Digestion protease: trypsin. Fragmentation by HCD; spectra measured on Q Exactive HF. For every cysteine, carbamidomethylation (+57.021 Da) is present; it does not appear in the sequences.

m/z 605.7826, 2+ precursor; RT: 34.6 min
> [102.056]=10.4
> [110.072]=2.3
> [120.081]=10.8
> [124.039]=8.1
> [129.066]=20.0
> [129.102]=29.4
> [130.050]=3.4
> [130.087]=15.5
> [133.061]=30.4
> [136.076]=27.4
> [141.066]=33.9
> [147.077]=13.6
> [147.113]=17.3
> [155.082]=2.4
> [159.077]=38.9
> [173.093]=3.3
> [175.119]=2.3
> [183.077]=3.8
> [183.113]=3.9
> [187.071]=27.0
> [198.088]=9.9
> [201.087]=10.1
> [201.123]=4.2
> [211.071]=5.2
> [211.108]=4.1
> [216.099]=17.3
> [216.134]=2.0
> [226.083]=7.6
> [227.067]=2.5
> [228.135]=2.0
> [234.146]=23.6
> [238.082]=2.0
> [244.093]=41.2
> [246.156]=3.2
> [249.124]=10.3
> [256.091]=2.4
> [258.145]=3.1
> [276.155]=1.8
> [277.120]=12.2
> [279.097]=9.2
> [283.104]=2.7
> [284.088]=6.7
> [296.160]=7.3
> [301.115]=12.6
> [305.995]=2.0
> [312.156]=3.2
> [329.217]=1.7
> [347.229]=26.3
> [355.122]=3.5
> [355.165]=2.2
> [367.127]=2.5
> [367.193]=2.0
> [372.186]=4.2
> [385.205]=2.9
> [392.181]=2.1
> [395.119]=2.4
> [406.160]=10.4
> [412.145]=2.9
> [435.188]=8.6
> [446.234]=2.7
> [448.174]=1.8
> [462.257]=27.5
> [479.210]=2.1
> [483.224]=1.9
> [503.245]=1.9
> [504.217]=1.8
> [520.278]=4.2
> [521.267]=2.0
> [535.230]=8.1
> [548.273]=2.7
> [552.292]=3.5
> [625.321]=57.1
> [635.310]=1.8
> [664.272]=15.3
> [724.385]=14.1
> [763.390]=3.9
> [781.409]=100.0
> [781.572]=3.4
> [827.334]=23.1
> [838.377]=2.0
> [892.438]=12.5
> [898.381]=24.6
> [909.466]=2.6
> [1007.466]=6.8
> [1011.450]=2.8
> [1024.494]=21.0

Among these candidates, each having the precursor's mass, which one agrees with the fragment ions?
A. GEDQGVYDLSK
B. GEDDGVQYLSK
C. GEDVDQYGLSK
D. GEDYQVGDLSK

A: GEDQGVYDLSK. Matched ions (b and y): 10 for A, 6 for B, 6 for C and 7 for D.

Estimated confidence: very high
Peaks accounted for:
| m/z | ion |
|---|---|
| 147.11 | y1 |
| 234.15 | y2 |
| 347.23 | y3 |
| 462.26 | y4 |
| 625.32 | y5 |
| 724.39 | y6 |
| 781.41 | y7 |
| 909.47 | y8 |
| 1024.49 | y9 |
| 187.07 | b2 |
| 129.10 | y1-H2O |
| 130.09 | y1-NH3 |
| 216.13 | y2-H2O |
| 329.22 | y3-H2O |
| 892.44 | y8-NH3 |
| 446.23 | y8-H2O^2 |
| 1007.47 | y9-NH3 |
| 284.09 | b3-H2O |
| 412.15 | b4-H2O |
| 159.08 | a2 |
| 183.11 | internal LS-H2O |
| 201.12 | internal LS |
| 216.10 | internal DQ-CO |
| 244.09 | internal DQ |
| 279.10 | internal YD |
| 301.12 | internal DQG |
| 392.18 | internal YDL |
| 435.19 | internal GVYD |
| 479.21 | internal YDLS |
| 102.06 | immonium E |
| 136.08 | immonium Y |